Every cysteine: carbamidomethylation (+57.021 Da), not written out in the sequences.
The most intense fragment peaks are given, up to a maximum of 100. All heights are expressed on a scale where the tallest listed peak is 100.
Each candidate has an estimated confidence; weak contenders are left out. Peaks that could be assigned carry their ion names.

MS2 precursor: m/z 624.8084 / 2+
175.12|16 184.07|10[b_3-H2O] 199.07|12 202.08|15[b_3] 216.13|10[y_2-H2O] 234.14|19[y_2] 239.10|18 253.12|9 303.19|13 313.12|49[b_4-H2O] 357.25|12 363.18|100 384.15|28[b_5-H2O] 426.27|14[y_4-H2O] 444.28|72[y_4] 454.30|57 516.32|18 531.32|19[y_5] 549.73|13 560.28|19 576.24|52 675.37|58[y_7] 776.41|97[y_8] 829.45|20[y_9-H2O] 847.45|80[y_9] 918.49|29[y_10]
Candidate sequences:
  GGSEAATGSSPLSK, near certain
Modified residues: none
Calculated mass: 1247.5994 Da
Precursor mass error: +2.3 ppm
Share of listed intensity explained: 61%
Backbone bonds with an ion: 8 of 13
Species: Bdellovibrio bacteriovorus

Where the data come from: Sample conditions: organism: Bdellovibrio bacteriovorus; material: cells; extract: whole cell extract; method: Q Exactive, HCD, 120 min gradient. Cleavage enzyme: trypsin. Fragmentation by HCD.